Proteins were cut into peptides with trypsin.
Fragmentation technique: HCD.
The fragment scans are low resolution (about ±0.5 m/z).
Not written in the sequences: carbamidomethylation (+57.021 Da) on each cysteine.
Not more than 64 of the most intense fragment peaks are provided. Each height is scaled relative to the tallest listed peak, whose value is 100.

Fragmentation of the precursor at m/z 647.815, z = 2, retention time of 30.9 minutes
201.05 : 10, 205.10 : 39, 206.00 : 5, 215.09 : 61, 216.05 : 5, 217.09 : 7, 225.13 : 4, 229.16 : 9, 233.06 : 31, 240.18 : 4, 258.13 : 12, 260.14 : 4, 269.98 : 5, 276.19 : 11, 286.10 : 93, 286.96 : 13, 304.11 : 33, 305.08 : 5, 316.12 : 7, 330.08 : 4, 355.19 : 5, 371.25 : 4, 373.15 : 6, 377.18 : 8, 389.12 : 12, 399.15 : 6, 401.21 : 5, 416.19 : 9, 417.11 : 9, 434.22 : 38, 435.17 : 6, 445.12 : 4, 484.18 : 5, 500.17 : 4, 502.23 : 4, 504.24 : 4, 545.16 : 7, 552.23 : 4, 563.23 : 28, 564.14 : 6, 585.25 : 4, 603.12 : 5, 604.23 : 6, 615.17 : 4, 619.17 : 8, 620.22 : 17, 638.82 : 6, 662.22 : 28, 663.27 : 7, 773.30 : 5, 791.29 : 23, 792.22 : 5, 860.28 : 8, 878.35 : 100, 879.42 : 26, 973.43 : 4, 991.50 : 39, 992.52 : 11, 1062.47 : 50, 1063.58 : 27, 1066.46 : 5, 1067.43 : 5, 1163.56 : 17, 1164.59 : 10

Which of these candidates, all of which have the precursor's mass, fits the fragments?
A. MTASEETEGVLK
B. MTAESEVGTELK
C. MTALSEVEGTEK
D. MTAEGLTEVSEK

It is C, MTALSEVEGTEK. Match counts for b and y ions: 9 for A, 7 for B, 14 for C and 7 for D.

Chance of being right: 99%
Explained peaks: 205.10: a2, 215.09: b2-H2O, 233.06: b2, 258.13: y2-H2O, 276.19: y2 or a3, 286.10: b3-H2O, 304.11: b3, 377.18: y3, 389.12: a4, 399.15: b4-H2O, 416.19: y4-H2O, 417.11: b4, 434.22: y4, 435.17: y4 M+1, 504.24: b5, 545.16: y5-H2O, 563.23: y5, 564.14: y5 M+1, 615.17: b6-H2O, 638.82: p-H2O++, 662.22: y6, 663.27: y6 M+1, 773.30: y7-H2O, 791.29: y7, 792.22: y7 M+1, 860.28: y8-H2O, 878.35: y8, 879.42: y8 M+1, 973.43: y9-H2O, 991.50: y9, 992.52: y9 M+1, 1062.47: y10, 1063.58: y10 M+1, 1163.56: y11, 1164.59: y11 M+1